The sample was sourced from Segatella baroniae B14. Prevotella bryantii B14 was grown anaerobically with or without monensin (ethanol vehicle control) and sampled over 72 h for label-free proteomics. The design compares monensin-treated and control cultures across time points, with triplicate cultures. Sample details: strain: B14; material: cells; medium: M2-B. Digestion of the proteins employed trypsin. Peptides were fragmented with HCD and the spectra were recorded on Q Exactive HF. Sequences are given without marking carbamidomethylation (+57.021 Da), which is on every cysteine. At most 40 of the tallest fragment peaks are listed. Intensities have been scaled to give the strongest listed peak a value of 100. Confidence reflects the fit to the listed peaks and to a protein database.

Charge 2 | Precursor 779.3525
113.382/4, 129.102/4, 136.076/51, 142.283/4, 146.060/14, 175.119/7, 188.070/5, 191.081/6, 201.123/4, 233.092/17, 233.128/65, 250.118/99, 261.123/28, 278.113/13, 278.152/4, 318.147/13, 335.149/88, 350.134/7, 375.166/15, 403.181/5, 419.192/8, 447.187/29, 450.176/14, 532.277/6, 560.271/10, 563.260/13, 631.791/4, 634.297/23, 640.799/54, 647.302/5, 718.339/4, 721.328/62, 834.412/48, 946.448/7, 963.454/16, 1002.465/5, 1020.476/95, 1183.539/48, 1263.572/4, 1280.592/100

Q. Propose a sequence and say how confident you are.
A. NYPYGELSAIDCR
Assignment confidence: 99%

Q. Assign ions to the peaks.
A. Imm-Y = 136.08; y1+ = 175.12; LS internal = 201.12; YP-CO internal = 233.13; a2+ = 250.12; YP internal = 261.12; b2+ = 278.11; PYG internal = 318.15; y2+ = 335.15; YGE internal = 350.13; b3+ = 375.17; PYGE internal = 447.19; y3+ = 450.18; PYGEL internal = 560.27; y4+ = 563.26; y11-H2O++ = 631.79; y5+ = 634.30; y11++ = 640.80; PYGELS internal = 647.30; y6+ = 721.33; y7+ = 834.41; y8+ = 963.45; y9-H2O+ = 1002.47; y9+ = 1020.48; y10+ = 1183.54; y11-NH3+ = 1263.57; y11+ = 1280.59

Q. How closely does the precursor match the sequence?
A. Theory gives m/z 779.3537; the error is then -1.6 ppm.